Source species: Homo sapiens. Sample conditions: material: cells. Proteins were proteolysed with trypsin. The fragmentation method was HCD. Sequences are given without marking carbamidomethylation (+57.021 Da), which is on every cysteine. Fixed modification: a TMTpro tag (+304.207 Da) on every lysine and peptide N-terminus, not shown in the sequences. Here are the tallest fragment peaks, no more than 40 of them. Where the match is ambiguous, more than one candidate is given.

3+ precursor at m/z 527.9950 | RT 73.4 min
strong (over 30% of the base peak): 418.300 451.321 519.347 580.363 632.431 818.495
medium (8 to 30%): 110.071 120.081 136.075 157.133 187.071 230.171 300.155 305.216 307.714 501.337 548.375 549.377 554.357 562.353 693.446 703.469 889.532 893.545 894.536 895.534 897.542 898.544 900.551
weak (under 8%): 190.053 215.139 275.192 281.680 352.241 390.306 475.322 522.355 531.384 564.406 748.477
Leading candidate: LTLADALEK [confident]
Elemental formula: C59[13C]14H126N12[15N]4O21
Cleavages seen: 8 of 8
Protein: Interferon-related developmental regulator 2 (IFRD2, Q12894)
Taxon: Homo sapiens
What each peak is: 187.071 is int AD | 215.139 is int TL | 281.680 is y2-H2O++ | 300.155 is int LAD | 305.216 is intact tag | 390.306 is a1 | 418.300 is b1 | 451.321 is y1 | 501.337 is b2-H2O | 519.347 is b2 | 562.353 is y2-H2O | 580.363 is y2 | 632.431 is b3 | 693.446 is y3 | 703.469 is b4 | 818.495 is b5 | 889.532 is b6